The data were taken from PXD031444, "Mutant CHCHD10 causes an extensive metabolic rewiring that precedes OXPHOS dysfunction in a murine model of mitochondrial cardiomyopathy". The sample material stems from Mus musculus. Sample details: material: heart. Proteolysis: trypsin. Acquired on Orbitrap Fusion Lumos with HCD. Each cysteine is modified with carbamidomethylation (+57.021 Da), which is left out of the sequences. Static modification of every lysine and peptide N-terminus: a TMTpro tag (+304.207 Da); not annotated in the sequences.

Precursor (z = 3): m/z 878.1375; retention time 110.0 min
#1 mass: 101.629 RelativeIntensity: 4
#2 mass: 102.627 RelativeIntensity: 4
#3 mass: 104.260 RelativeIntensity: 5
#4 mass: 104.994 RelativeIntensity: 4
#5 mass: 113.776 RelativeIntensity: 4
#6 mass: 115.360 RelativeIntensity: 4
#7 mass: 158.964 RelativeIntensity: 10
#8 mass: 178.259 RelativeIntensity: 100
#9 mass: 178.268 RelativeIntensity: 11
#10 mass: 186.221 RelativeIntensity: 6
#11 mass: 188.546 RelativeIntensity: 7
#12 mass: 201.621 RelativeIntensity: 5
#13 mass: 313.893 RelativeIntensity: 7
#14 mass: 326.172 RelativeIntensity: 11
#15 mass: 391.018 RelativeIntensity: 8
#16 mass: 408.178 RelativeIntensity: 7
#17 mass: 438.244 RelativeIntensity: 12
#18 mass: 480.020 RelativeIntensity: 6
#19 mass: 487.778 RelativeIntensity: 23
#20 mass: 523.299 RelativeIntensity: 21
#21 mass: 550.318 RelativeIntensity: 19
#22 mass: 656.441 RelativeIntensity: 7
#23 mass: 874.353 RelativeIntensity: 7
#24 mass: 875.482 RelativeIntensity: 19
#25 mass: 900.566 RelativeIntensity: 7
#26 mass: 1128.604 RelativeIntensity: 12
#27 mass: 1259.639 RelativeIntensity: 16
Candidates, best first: {"GSTPLDVAAASVMDNNELALALR": "tentative, 60%"}
Observed mass: 2631.391 Da
Marked peaks:
#1 mass: 101.629 RelativeIntensity: 4 label: n/a
#2 mass: 102.627 RelativeIntensity: 4 label: n/a
#3 mass: 104.260 RelativeIntensity: 5 label: n/a
#4 mass: 104.994 RelativeIntensity: 4 label: n/a
#5 mass: 113.776 RelativeIntensity: 4 label: n/a
#6 mass: 115.360 RelativeIntensity: 4 label: n/a
#7 mass: 158.964 RelativeIntensity: 10 label: n/a
#8 mass: 178.259 RelativeIntensity: 100 label: n/a
#9 mass: 178.268 RelativeIntensity: 11 label: n/a
#10 mass: 186.221 RelativeIntensity: 6 label: n/a
#11 mass: 188.546 RelativeIntensity: 7 label: n/a
#12 mass: 201.621 RelativeIntensity: 5 label: n/a
#13 mass: 313.893 RelativeIntensity: 7 label: n/a
#14 mass: 326.172 RelativeIntensity: 11 label: internal-PLD
#15 mass: 391.018 RelativeIntensity: 8 label: n/a
#16 mass: 408.178 RelativeIntensity: 7 label: n/a
#17 mass: 438.244 RelativeIntensity: 12 label: n/a
#18 mass: 480.020 RelativeIntensity: 6 label: n/a
#19 mass: 487.778 RelativeIntensity: 23 label: n/a
#20 mass: 523.299 RelativeIntensity: 21 label: n/a
#21 mass: 550.318 RelativeIntensity: 19 label: b3
#22 mass: 656.441 RelativeIntensity: 7 label: y6
#23 mass: 874.353 RelativeIntensity: 7 label: n/a
#24 mass: 875.482 RelativeIntensity: 19 label: b6
#25 mass: 900.566 RelativeIntensity: 7 label: n/a
#26 mass: 1128.604 RelativeIntensity: 12 label: y10
#27 mass: 1259.639 RelativeIntensity: 16 label: y11